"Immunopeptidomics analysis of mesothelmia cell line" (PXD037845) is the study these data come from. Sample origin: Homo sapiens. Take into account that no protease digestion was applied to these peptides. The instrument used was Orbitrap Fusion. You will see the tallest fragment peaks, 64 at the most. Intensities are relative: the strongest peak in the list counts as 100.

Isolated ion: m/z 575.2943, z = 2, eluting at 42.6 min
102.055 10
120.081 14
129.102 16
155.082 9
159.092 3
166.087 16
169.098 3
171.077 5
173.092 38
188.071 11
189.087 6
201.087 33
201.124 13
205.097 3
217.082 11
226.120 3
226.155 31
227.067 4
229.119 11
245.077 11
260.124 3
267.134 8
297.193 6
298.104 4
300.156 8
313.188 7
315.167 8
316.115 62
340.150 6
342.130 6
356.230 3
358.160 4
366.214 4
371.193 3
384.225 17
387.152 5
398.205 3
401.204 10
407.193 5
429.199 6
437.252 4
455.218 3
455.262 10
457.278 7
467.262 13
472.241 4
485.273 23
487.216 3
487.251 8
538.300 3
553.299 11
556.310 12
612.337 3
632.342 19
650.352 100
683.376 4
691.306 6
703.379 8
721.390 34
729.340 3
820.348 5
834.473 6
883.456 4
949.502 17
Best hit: AEDLAPKSATF
ID confidence: high
Alternative assignments: n/a
Molecular formula: C51H80N12O18 | Calculated mass: 1148.5714 Da | Error: +2.3 ppm | Backbone bonds with an ion: 7 of 10 | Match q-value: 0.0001 | Taxon: Homo sapiens | Stretches of unproven order: A1-E2, K7-A9
Peaks accounted for: 650.352 y6, 316.115 b3, 173.092 a2, 721.390 y7, 201.087 b2, 226.155 PK internal, 485.273 PKSAT internal, 632.342 y6-H2O, 949.502 y9, 384.225 APKS internal, 166.087 y1, 120.081 Imm-F, 201.124 DL-CO internal, 217.082 ED-CO internal, 553.299 y5, 245.077 ED internal, 229.119 DL internal, 401.204 a4, 102.055 Imm-E, 300.156 DLA internal, 267.134 y2, 703.379 y7-H2O, 313.188 PKS internal, 429.199 b4, 297.193 APK internal, 340.150 EDL-H2O internal, 834.473 y8, 407.193 y4-H2O, 358.160 EDL internal, 298.104 b3-H2O, 227.067 ED-H2O internal, 883.456 b9, 169.098 AP internal, 260.124 SAT internal